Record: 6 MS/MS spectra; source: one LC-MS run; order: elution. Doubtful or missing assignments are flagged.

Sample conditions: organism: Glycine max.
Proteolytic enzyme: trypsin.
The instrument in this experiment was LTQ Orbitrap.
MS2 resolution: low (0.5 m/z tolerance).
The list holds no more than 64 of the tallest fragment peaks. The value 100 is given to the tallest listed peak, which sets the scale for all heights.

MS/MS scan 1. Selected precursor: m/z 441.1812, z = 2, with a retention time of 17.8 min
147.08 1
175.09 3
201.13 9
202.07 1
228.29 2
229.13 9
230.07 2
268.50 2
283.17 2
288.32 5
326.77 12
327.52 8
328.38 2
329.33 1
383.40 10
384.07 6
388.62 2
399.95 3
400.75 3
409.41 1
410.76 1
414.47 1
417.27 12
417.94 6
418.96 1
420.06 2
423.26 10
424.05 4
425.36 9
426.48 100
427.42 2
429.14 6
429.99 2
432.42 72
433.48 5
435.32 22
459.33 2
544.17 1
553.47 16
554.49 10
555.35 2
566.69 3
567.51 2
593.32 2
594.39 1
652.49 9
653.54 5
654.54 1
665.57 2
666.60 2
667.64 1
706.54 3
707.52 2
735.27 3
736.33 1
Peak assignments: none made
Rank 1: unknown

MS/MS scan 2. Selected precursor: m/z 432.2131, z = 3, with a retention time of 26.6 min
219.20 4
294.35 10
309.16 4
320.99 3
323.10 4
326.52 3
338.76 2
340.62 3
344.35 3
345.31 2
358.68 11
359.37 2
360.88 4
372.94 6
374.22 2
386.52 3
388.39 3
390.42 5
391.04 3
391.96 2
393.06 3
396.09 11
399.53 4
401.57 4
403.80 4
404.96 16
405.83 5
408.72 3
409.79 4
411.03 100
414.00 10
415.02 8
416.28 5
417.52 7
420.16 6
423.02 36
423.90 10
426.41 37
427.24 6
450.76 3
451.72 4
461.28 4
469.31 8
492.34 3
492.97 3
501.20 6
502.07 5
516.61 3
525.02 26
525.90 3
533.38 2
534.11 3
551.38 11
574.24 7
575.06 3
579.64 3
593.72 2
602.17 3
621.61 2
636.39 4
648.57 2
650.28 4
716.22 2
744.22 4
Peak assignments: none made
Rank 1: unidentified

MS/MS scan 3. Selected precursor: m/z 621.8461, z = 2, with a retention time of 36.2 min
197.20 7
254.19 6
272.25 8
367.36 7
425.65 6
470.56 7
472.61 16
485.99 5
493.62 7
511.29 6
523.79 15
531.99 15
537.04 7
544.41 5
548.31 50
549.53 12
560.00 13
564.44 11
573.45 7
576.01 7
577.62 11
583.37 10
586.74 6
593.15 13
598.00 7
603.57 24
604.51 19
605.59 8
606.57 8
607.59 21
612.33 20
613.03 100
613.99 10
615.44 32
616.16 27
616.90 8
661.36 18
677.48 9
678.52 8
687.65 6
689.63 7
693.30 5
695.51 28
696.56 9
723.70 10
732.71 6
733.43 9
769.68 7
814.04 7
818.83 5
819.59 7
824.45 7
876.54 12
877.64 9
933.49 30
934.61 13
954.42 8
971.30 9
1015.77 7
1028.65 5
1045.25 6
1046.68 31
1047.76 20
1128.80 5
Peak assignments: none made
Rank 1: no confident match

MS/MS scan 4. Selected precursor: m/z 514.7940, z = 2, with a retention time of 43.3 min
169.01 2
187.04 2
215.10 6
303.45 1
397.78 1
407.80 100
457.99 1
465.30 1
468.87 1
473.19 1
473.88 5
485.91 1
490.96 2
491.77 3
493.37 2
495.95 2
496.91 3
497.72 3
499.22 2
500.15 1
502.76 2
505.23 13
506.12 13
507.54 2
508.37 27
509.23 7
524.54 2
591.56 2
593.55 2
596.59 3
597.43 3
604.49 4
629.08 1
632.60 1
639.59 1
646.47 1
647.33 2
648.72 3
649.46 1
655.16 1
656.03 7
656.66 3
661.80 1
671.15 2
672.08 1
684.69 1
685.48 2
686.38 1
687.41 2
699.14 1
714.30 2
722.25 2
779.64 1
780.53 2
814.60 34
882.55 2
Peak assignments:
mz,ion
505.23,y4
604.49,y5
814.60,y7
407.80,y7(2+)
215.10,b2
882.55,b8
506.12,prec-H2O(2+)
Rank 1: VDPLVNLMK - 75%

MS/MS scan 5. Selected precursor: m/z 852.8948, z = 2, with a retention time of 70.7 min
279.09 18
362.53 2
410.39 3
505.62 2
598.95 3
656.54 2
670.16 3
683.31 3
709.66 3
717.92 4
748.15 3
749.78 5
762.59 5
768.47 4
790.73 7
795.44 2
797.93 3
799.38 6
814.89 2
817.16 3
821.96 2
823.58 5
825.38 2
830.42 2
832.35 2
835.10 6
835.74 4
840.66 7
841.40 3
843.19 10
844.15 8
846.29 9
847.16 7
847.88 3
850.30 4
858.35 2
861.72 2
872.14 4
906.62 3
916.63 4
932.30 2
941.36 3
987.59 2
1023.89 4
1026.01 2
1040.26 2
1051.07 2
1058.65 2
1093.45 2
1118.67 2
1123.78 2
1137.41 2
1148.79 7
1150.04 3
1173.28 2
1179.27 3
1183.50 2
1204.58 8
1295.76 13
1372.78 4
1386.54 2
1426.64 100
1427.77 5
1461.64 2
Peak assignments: none made
Rank 1: unknown

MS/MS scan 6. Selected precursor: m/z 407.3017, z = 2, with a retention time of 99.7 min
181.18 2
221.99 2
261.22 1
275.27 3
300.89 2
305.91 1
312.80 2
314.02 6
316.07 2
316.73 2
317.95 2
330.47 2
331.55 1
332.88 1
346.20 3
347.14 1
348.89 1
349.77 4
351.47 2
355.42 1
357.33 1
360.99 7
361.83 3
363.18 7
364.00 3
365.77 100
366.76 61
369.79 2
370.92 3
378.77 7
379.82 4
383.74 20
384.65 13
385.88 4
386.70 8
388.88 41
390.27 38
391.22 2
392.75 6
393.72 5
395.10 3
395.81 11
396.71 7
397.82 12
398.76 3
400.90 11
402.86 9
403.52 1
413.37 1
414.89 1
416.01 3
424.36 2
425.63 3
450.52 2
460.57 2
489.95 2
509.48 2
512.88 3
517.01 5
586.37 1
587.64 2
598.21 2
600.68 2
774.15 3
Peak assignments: none made
Rank 1: no reliable match